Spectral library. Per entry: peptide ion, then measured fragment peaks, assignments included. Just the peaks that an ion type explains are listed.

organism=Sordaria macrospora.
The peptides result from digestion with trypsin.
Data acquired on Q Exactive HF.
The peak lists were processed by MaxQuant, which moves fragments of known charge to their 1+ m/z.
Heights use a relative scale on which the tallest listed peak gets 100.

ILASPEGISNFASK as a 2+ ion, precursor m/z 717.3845
120.081 24 imm(F)
129.102 23 y1-18
147.113 16 y1
199.181 65 a2
227.176 62 b2
298.213 18 b3
653.326 24 y6
823.434 24 y8
952.468 12 y9
1049.528 100 y10
1136.558 27 y11
1207.594 30 y12
P(correct): 99%

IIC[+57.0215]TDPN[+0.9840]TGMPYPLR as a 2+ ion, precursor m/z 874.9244
133.043 12 imm(C(cam))
136.076 2 imm(Y)
175.119 4 y1
199.181 21 a2
227.176 11 b2
234.091 3 C[+57.0215]T-28 internal
244.075 4 C[+57.0215]T-18 internal
262.086 6 C[+57.0215]T internal
274.123 4 IC[+57.0215] internal
314.133 1 TDP internal
359.102 13 C[+57.0215]TD-18 internal
368.230 2 y3-17
377.113 23 C[+57.0215]TD internal
385.256 12 y3
387.207 11 b3
490.196 3 IC[+57.0215]TD internal
502.194 1 PN[+0.9840]TGM internal
548.322 2 y4
603.281 3 b5
628.346 2 y5-17
645.373 25 y5
776.413 3 y6
833.435 12 y7
934.483 28 y8
1049.512 11 y9
1128.551 8 y10-18
1146.567 100 y10
1261.596 8 y11
1362.649 9 y12
1505.653 1 y13-17
1522.677 10 y13
P(correct): 99%